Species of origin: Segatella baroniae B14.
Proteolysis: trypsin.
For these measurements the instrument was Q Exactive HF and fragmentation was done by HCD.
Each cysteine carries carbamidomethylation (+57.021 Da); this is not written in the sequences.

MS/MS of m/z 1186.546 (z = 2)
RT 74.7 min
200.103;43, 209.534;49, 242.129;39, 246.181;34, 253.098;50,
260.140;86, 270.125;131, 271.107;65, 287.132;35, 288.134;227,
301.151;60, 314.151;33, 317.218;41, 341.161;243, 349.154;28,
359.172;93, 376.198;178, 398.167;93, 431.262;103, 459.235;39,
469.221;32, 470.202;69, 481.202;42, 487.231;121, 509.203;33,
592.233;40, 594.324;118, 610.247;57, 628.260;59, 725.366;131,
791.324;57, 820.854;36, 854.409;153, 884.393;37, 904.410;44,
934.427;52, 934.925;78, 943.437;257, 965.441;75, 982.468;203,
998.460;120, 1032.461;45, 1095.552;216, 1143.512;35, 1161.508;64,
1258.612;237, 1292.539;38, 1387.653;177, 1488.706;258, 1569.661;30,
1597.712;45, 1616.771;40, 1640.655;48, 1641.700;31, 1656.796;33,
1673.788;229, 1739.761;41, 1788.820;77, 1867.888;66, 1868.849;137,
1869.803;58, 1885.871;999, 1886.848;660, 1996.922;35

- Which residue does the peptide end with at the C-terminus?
  Lysine (K).

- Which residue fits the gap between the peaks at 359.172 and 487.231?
  The gap comes to 128.059. The residue that fits is glutamine (Q), residue mass 128.059.

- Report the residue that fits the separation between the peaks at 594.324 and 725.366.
  Difference 131.042, in line with methionine (M) (residue mass 131.040).

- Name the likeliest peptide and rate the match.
  WTAQPDGQTEYLQEMYNAVK
P(correct): 99%
Other candidates: none

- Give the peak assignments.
  * 200.103 = int. AQ
* 246.181 = y2
* 260.140 = a2
* 270.125 = b2-18
* 288.134 = b2
* 301.151 = int. TAQ
* 317.218 = y3
* 341.161 = b3-18
* 349.154 = int. YNA
* 359.172 = b3
* 398.167 = int. QPDG
* 431.262 = y4
* 459.235 = a4
* 469.221 = b4-18
* 470.202 = b4-17
* 487.231 = b4
* 594.324 = y5
* 628.260 = int. PDGQTE
* 725.366 = y6
* 854.409 = y7
* 884.393 = b8
* 934.427 = y16-18^2
* 934.925 = y16-17^2
* 943.437 = y16^2
* 965.441 = y8-17
* 982.468 = y8
* 998.460 = y17-18^2
* 1095.552 = y9
* 1258.612 = y10
* 1387.653 = y11
* 1488.706 = y12
* 1616.771 = y13
* 1673.788 = y14
* 1788.820 = y15
* 1868.849 = y16-17
* 1885.871 = y16

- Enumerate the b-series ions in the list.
  b2, b3, b4 and b8.

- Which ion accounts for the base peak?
  The ion y16 gives the peak at m/z 1885.871; it corresponds to the last 16 residues (PDGQTEYLQEMYNAVK), charge 1+.

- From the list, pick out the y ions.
  y2, y3, y4, y5, y6, y7, y8, y9, y10, y11, y12, y13, y14, y15 and y16.

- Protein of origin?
  Uncharacterized protein (PBR_2486, D8DZC6), residues 606 to 625.